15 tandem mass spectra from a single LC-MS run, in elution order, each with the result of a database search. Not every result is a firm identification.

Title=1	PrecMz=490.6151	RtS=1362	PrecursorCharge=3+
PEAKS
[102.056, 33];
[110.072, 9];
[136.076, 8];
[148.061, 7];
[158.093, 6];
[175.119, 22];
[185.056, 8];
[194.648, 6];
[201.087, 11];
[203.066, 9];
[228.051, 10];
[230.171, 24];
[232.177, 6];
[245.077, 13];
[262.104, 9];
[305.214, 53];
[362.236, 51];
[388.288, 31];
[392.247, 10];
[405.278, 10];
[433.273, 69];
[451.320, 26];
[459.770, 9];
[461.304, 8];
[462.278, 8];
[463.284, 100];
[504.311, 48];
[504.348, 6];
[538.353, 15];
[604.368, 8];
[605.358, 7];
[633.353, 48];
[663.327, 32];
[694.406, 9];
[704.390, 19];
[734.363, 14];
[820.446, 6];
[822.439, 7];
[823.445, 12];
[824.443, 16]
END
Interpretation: [+304.2071]-QAEAAK[+304.2071]NE at M+1
Match confidence: 0.99
Next best: none close
Order not shown by the fragments: none
Explained peaks: immonium E 102.056, y1 148.061, y2-17 245.077, y2 262.104, whole tag 305.214, a1 405.278, b1 433.273, b2 504.311, b6^2 604.368, a3 605.358, b3 633.353, y3 694.406, b4 704.390

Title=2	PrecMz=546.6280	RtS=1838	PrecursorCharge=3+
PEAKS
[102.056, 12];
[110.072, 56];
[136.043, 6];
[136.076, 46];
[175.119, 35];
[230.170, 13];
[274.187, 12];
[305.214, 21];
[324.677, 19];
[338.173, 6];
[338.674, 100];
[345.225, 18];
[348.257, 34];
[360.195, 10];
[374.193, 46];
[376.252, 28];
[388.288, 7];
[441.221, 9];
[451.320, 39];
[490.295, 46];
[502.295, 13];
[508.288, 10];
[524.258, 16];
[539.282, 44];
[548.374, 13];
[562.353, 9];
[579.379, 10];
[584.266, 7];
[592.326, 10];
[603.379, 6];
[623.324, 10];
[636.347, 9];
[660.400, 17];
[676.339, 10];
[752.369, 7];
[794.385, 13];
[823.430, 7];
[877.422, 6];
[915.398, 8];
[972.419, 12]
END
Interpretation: [+304.2071]-ASESDTYQK[+304.2071] at M+1
Match confidence: 0.99
Next best: none close
Order not shown by the fragments: S2-E3, S4-D5, T6-Y7
Explained peaks: immonium E 102.056, immonium Y 136.076, whole tag 305.214, a1 348.257, b1 376.252, y1 451.320, y2-17 562.353, y2 579.379, b3 592.326, b5 794.385, b6-18 877.422

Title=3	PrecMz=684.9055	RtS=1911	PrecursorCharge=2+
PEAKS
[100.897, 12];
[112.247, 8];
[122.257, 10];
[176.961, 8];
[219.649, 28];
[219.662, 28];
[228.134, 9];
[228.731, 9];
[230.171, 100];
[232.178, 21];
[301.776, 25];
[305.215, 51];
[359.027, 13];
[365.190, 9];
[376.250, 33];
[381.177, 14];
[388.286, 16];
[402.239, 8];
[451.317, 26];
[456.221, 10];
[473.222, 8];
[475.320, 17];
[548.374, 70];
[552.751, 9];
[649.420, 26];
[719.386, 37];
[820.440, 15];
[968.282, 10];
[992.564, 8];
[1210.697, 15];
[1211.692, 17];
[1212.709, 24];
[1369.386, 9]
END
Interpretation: [+304.2071]-AVEDTPK[+304.2071] at M+1
Match confidence: 0.98
Next best: none close
Order not shown by the fragments: E3-D4
Explained peaks: whole tag 305.215, b1 376.250, y1 451.317, b2 475.320, y2 548.374, y3 649.420, b4 719.386, b5 820.440, y6 992.564

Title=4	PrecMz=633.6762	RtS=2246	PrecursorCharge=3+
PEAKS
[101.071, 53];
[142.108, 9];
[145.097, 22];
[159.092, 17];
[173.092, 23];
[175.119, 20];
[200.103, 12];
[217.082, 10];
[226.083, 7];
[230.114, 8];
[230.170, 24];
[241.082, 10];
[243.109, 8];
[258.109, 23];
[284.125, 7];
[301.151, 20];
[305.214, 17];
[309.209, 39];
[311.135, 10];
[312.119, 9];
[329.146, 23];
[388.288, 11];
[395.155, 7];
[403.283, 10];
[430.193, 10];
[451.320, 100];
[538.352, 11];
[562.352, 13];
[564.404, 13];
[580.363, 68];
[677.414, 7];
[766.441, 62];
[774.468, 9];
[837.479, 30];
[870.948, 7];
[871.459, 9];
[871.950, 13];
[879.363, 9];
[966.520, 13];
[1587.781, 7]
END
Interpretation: [+304.2071]-GGDDDDVDVVK[+304.2071]R at M+1
Match confidence: 0.60
Next best: none close
Explained peaks: y1 175.119, whole tag 305.214, y4^2 403.283, b6 879.363

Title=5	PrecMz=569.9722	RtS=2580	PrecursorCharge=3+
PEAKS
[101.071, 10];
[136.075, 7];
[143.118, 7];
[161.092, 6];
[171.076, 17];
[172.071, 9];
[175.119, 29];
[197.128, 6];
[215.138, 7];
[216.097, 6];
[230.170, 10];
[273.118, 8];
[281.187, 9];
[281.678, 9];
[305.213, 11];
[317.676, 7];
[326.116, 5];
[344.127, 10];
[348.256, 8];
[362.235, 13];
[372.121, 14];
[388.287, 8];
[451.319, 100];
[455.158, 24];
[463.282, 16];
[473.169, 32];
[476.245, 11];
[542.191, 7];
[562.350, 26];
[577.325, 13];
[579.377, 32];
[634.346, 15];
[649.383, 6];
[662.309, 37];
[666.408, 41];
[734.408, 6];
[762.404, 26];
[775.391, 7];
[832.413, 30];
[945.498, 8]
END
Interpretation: [+304.2071]-GTNGQLGIGESVDR at M+1
Match confidence: 0.99
Next best: none close
Order not shown by the fragments: G9-E10, S11-D13
Explained peaks: immonium Q 101.071, y1 175.119, y2-17 273.118, whole tag 305.213, b1 362.235, b2 463.282, y4 476.245, b3 577.325, b4 634.346, y6 662.309, a5 734.408, b5 762.404, y7 775.391, y8 832.413, y9 945.498

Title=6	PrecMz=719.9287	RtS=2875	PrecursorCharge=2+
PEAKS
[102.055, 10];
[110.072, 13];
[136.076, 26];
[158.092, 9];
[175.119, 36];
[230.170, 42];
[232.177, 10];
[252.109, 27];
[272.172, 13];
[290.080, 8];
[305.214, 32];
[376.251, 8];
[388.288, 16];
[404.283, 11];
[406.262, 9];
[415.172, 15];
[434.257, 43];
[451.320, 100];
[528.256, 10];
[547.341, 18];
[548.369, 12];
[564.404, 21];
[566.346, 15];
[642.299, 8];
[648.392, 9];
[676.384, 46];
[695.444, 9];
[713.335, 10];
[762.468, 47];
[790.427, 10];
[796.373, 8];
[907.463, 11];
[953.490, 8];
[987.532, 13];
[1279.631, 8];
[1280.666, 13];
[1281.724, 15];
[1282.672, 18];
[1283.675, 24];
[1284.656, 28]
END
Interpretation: [+304.2071]-ELEPVDK[+304.2071] at M+1
Match confidence: 0.98
Next best: none close
Order not shown by the fragments: P4-V5
Explained peaks: immonium E 102.055, whole tag 305.214, a1 406.262, b1 434.257, y1 451.320, b2 547.341, y2 566.346, a3 648.392, b3 676.384, y4 762.468, b6 987.532

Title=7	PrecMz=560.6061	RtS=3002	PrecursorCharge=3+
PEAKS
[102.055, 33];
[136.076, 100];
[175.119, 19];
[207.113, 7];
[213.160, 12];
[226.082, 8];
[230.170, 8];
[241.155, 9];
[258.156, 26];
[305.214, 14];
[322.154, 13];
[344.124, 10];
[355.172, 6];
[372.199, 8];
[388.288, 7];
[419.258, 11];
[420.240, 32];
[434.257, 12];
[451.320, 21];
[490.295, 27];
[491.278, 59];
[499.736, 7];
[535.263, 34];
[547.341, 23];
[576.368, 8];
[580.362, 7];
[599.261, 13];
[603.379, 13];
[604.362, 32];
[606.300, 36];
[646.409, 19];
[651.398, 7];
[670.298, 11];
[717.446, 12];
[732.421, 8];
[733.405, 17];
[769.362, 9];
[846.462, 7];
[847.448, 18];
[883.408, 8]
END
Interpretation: [+304.2071]-N[+0.9840]ALENYAYNM[+15.9949]R
Match confidence: 0.85
Next best: [+304.2071]-NALEN[+0.9840]YAYNM[+15.9949]R, 0.10
Order not shown by the fragments: Y8-N9
Explained peaks, assuming the first: immonium E 102.055, immonium Y 136.076, y1 175.119, y2-64 258.156, whole tag 305.214, y2 322.154, y3-64 372.199, b1 420.240, b2 491.278, y4-64 535.263, a3 576.368, y4 599.261, b3 604.362, y5-64 606.300, y5 670.298, b4 733.405, y6-64 769.362, b5 847.448, y7-64 883.408

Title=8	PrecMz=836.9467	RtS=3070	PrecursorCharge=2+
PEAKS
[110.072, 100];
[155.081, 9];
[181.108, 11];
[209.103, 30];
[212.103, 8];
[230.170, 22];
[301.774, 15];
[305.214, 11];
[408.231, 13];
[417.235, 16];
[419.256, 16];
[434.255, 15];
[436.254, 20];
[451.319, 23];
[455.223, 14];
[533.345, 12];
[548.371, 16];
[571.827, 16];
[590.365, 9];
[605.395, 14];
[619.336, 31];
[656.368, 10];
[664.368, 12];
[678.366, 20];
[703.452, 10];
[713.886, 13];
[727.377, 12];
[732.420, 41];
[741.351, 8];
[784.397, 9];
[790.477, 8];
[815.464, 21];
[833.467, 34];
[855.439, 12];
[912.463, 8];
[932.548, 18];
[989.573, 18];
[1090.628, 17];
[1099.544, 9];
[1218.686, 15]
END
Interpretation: [+304.2071]-ENAITVGTQHALD
Match confidence: 0.99
Next best: none close
Order not shown by the fragments: N2-A3, T8-Q9, L12-D13
Explained peaks: immonium H 110.072, HA-28 internal 181.108, HA internal 209.103, whole tag 305.214, b1 434.255, y4 455.223, b3 619.336, b10^2 678.366, b11^2 713.886, b4 732.420, y7 741.351, b5-18 815.464, b5 833.467, b6 932.548, b7 989.573, b9 1218.686

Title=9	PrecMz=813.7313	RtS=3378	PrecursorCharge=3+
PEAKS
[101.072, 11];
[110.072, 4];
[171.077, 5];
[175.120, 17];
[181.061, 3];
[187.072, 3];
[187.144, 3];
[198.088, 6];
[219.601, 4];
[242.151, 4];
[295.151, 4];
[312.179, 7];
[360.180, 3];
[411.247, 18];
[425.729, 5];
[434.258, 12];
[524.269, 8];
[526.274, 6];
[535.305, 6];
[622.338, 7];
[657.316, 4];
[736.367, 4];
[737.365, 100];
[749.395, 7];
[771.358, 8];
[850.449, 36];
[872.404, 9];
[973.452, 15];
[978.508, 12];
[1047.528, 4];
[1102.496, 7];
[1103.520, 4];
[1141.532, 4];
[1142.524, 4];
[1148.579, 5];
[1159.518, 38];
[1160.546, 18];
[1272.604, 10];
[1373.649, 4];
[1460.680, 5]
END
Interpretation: [+304.2071]-ETSDLQSTLGETTNMDVHR at M+1
Match confidence: 0.99
Next best: none close
Order not shown by the fragments: none
Explained peaks: immonium Q 101.072, immonium H 110.072, y1 175.120, GE internal 187.072, LQ internal 242.151, y2-17 295.151, y2 312.179, y3 411.247, b1 434.258, y4 526.274, b2 535.305, b3 622.338, y5 657.316, b4 737.365, y6 771.358, b5 850.449, y7 872.404, y8 973.452, b6 978.508, b7-18 1047.528, y9 1102.496, b8-18 1148.579, y10 1159.518, y11 1272.604, y12 1373.649, y13 1460.680

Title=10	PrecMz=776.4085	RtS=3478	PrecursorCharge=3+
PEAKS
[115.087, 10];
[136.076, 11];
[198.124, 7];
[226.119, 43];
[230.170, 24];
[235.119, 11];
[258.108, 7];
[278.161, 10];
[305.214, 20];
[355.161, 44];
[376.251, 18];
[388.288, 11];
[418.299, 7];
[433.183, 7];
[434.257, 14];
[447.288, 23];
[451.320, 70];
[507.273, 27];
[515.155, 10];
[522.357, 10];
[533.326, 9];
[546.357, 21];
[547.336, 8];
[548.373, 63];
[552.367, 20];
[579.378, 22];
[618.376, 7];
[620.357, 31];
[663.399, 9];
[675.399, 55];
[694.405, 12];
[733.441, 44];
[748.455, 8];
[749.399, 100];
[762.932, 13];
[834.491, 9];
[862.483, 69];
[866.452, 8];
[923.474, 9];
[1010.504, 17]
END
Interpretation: [+304.2071]-EVTDIPQEVSGGDDGAK[+304.2071] at M+2
Match confidence: 0.99
Next best: none close
Order not shown by the fragments: T3-D4, P6-V9, G12-D13
Explained peaks: whole tag 305.214, PQE internal 355.161, b1 434.257, y1 451.320, y2 522.357, b2 533.326, y3 579.378, y4 694.405, b4 749.399, a5 834.491, b5 862.483, y6 866.452, y7 923.474, y8 1010.504

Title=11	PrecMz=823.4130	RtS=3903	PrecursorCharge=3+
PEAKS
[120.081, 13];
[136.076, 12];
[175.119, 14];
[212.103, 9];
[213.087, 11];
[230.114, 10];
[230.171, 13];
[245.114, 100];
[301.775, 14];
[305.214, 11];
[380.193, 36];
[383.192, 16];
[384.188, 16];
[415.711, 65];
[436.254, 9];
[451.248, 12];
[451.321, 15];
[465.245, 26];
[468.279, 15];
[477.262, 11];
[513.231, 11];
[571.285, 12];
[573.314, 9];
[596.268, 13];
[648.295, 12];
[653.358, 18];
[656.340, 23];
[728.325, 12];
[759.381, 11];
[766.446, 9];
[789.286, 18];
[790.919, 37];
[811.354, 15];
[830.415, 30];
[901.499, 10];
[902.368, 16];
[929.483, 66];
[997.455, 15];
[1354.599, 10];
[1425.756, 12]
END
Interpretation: [+304.2071]-MHGEAVPDLGLAPGTQETNPE at M+1
Match confidence: 0.85
Next best: none close
Order not shown by the fragments: G3-E4, P7-D8, L9-G10, L11-N19, P20-E21
Explained peaks: NP internal 212.103, PD internal 213.087, TQ internal 230.114, y2 245.114, whole tag 305.214, b4^2 380.193, AVPD internal 383.192, PGTQ internal 384.188, b5^2 415.711, b1 436.254, b6^2 465.245, PGTQE internal 513.231, b8^2 571.285, b2 573.314, b10^2 656.340, b4 759.381, b5 830.415, b6 929.483

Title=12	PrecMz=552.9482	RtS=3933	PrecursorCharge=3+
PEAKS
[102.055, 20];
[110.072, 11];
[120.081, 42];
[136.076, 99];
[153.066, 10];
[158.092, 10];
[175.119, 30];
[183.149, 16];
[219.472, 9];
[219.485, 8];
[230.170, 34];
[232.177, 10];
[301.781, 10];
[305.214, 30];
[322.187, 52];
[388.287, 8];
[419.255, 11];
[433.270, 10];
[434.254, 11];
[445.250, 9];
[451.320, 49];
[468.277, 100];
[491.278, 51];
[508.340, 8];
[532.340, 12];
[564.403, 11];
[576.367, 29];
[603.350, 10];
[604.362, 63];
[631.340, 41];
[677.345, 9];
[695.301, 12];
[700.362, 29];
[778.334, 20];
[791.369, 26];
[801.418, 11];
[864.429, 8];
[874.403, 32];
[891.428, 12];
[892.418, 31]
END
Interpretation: [+304.2071]-EGLPLM[+15.9949]EEDFR at M+1
Match confidence: 0.99
Next best: none close
Order not shown by the fragments: P4-M6, E7-D9
Explained peaks: immonium E 102.055, immonium F 120.081, y1-17 158.092, y1 175.119, whole tag 305.214, y2 322.187, b1 434.254, b2 491.278, a3 576.367, b3 604.362, y5 695.301, y6-64 778.334

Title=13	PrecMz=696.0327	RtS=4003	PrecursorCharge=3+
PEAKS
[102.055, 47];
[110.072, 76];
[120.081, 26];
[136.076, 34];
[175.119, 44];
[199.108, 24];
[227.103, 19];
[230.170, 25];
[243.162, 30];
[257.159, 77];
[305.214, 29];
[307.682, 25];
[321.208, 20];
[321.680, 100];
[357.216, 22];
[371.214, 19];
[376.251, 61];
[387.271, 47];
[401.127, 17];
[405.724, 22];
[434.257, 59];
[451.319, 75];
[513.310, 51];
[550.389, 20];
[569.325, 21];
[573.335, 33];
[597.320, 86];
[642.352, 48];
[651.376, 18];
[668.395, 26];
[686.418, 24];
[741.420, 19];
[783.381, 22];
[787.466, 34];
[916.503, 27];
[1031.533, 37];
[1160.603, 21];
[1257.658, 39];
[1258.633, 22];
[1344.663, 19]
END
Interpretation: [+304.2071]-AHEVSPEDETIADVLR at M+1
Match confidence: 0.99
Next best: none close
Order not shown by the fragments: S5-E7, A12-D13, V14-L15
Explained peaks: immonium E 102.055, immonium H 110.072, y1 175.119, PE-28 internal 199.108, PE internal 227.103, b2^2 257.159, whole tag 305.214, b3^2 321.680, b4^2 371.214, b1 376.251, y3 387.271, b5-18^2 405.724, b2 513.310, y5 573.335, b3 642.352, y6 686.418, b4 741.420, y7 787.466, y8 916.503, y9 1031.533, y12 1344.663

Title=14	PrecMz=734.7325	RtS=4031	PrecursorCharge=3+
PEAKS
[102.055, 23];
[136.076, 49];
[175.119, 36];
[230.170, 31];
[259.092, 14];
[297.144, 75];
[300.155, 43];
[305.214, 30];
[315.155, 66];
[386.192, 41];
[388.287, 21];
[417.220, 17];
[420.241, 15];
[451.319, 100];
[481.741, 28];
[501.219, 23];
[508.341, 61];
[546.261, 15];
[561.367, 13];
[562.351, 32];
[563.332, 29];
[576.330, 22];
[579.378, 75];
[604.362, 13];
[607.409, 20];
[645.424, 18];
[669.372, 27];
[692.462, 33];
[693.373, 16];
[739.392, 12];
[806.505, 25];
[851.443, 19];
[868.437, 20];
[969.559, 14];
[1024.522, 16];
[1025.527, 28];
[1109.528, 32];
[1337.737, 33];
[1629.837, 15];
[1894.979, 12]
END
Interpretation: [+304.2071]-ATSEGTEEVISDAVGK[+304.2071] at M+1
Match confidence: 0.90
Next best: none close
Order not shown by the fragments: A1-E4, G5-T6, V9-A13
Explained peaks: immonium E 102.055, whole tag 305.214, y1 451.319, y2 508.341, y3 607.409, b4 693.373, b6 851.443, b8 1109.528

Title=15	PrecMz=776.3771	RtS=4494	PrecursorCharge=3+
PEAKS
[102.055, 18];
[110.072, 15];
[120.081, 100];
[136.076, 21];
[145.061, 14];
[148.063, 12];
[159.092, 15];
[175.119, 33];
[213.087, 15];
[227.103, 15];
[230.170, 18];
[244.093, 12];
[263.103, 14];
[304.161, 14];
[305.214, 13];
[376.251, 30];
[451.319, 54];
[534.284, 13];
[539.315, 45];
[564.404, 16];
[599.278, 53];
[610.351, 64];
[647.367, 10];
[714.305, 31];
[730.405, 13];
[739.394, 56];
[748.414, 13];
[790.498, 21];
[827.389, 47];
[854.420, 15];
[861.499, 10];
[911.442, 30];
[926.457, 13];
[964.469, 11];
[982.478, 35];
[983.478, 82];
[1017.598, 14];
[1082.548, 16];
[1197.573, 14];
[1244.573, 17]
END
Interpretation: [+304.2071]-AYAEN[+0.9840]GAFDVGVLDSSSYR at M+1
Match confidence: 0.90
Next best: none close
Order not shown by the fragments: S15-Y18
Explained peaks: immonium E 102.055, immonium F 120.081, immonium Y 136.076, y1 175.119, N[+0.9840]GA internal 244.093, FD internal 263.103, whole tag 305.214, b1 376.251, b2 539.315, y5 599.278, b3 610.351, y6 714.305, b4 739.394, y7 827.389, b5 854.420, b6 911.442, y8 926.457, b7-18 964.469, b7 982.478, y9 983.478, y10 1082.548, y11 1197.573, b9 1244.573

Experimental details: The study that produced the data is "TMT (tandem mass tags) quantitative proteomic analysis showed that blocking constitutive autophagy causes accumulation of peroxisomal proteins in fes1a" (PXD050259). The sample derives from Arabidopsis thaliana. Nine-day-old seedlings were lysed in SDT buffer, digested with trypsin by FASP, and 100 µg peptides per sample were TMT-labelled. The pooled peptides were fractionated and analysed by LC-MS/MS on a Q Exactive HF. Sample conditions: material: seedlings; medium: MS solid medium. For digestion, trypsin was used. The instrument in this experiment was Q Exactive HF; ions were fragmented by HCD.